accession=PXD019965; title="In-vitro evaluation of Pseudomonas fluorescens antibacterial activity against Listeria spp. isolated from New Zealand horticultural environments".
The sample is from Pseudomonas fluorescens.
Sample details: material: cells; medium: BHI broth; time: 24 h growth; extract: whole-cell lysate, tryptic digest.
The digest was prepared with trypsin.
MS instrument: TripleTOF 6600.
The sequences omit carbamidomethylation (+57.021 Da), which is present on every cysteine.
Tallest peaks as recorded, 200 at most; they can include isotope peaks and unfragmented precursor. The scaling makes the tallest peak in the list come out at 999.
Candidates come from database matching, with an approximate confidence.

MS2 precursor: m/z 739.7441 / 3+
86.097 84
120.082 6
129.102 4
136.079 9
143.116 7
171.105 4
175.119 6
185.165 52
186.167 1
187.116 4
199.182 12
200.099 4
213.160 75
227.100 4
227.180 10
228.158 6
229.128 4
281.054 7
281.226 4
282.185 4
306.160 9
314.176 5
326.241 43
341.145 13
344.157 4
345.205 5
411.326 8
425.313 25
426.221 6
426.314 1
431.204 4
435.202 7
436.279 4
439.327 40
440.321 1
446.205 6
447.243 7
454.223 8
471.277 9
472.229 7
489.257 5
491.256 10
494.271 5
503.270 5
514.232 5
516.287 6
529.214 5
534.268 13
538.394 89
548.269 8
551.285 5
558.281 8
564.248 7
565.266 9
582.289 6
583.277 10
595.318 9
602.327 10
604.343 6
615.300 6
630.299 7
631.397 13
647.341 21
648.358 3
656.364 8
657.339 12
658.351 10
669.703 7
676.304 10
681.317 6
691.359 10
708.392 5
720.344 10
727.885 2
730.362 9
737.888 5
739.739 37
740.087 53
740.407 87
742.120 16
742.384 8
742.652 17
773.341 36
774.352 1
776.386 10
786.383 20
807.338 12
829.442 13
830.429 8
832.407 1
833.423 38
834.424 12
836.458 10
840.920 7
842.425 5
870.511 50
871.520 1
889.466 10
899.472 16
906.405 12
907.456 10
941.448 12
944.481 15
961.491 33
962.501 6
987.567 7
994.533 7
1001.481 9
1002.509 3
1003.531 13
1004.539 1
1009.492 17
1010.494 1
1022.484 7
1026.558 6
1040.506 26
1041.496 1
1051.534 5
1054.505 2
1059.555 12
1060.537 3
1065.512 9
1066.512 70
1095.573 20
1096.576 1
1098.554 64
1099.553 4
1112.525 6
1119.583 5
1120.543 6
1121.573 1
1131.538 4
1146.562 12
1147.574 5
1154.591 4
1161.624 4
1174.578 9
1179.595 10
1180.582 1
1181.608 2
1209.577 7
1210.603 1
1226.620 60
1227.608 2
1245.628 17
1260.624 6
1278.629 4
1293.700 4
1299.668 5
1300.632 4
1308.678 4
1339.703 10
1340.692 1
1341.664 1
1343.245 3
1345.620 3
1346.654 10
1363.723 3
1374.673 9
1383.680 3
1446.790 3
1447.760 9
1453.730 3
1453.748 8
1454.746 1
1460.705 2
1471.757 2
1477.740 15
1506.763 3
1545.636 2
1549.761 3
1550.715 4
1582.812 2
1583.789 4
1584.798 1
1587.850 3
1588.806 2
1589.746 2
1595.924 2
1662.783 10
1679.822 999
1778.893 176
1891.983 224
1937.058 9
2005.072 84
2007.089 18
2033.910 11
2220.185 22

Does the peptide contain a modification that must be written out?
No, none.

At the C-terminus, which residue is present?
That is arginine (R).

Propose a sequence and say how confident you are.
VLILVPENLQHQWLVEMR (confidence 0.99)

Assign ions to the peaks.
y1 = 175.12; y2 = 306.16; y3 = 435.20; y4 = 534.27; y5 = 647.34; y6 = 833.42; y7 = 961.49; y8 = 1098.55; y9 = 1226.62; y10 = 1339.70; y11 = 1453.73; y13 = 1679.82; y14 = 1778.89; y15 = 1891.98; y16 = 2005.07; b2 = 213.16; b3 = 326.24; b4 = 439.33; b5 = 538.39; y7-NH3 = 944.48; y9-NH3 = 1209.58; y13-NH3 = 1662.78; y16-NH3^2 = 994.53; a2 = 185.17; prec^3 = 739.74; int PE = 227.10; int PEN = 341.15; int PENLQ = 582.29; imm. L/I = 86.10; a2 isotope = 186.17; y6 isotope = 834.42; y7 isotope = 962.50; y8 isotope = 1099.55

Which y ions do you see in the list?
y1, y2, y3, y4, y5, y6, y7, y8, y9, y10, y11, y13, y14, y15 and y16.

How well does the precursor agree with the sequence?
m/z (calc) = 739.7453; error = -1.6 ppm.

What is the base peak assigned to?
Peak m/z 1679.822 -> y13: the last 13 residues (PENLQHQWLVEMR), charge 1+.